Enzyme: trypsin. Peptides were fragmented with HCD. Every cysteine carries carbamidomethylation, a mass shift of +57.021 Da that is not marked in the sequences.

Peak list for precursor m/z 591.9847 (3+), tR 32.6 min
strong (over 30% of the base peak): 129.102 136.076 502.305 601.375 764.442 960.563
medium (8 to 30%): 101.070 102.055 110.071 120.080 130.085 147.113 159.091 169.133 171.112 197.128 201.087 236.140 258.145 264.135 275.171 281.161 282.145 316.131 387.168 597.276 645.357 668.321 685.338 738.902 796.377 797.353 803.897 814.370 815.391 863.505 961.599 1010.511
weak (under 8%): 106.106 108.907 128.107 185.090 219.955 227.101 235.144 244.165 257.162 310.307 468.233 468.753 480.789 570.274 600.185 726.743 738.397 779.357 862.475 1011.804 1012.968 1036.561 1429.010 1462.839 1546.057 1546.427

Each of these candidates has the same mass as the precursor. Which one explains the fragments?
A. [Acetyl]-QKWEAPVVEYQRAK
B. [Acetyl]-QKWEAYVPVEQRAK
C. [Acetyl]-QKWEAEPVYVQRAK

Answer C: [Acetyl]-QKWEAEPVYVQRAK. Compare the matched b and y ions: 5 for A, 5 for B and 12 for C.

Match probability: 99%
Fragment matches: 101.07 [imm(Q)], 102.06 [imm(E)], 129.10 [y(1)-H2O], 130.09 [y(1)-NH3], 136.08 [imm(Y)], 147.11 [y(1)], 159.09 [imm(W)], 169.13 [internal PV-CO], 197.13 [internal PV], 201.09 [internal EA], 227.10 [internal EP], 281.16 [b(2)-H2O], 282.15 [b(2)-NH3], 316.13 [internal WE], 387.17 [internal WEA], 468.23 [b(3)-NH3], 480.79 [y(8) 2+], 502.31 [y(4)], 597.28 [b(4)-NH3], 601.38 [y(5)], 645.36 [y(11) 2+], 685.34 [b(5)], 738.40 [y(12) 2+], 764.44 [y(6)], 796.38 [b(6)-H2O], 797.35 [b(6)-NH3], 814.37 [b(6)], 863.51 [y(7)], 960.56 [y(8)], 1010.51 [b(8)]